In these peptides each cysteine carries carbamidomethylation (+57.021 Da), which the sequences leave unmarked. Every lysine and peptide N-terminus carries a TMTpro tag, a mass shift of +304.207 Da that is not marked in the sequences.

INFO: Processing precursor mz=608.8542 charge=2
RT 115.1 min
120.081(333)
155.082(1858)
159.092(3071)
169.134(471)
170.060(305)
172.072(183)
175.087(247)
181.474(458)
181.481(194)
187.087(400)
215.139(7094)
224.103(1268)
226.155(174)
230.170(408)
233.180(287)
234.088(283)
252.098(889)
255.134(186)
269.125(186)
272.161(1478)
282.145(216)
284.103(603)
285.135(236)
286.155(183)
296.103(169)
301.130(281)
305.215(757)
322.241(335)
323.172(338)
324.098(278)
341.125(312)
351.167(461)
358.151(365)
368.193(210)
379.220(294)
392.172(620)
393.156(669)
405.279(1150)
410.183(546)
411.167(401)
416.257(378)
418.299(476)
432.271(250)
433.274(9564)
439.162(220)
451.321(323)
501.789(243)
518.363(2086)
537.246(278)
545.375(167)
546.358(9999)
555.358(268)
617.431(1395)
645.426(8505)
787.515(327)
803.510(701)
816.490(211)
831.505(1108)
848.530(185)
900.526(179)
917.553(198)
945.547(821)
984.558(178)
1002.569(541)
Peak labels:
mz,ion
215.14,y2
272.16,y3
433.27,b1
546.36,b2
645.43,b3
831.51,b4
945.55,b5
1002.57,b6
368.19,y4-18
984.56,b6-18
405.28,a1
518.36,a2
617.43,a3
803.51,a4
917.55,a5
155.08,int. GP
172.07,int. NG
269.13,int. NGP
286.16,int. VW
301.13,int. WN
358.15,int. WNG
159.09,Imm-W
305.22,cleaved tag
Sequence: QIVWNGPV
Reliability: 0.98
Mods: only the fixed ones
Theoretical neutral mass: 1215.6936 Da
Precursor mass error: +0.2 ppm
Matched intensity: 78%
Bonds covered: 6 of 7
Precursor neutral mass: 1215.694 Da
Order not fixed by the main ion series: P7-V8

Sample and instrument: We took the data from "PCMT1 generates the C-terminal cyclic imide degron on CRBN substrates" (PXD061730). The study's record names Homo sapiens and Mus musculus. Sample conditions: run type: fraction series; material: hippocampus; tmt channels: wild type and Crbn knockout mice (4 each); fraction: 4. The sample was digested using trypsin. These are HCD spectra acquired on Orbitrap Eclipse.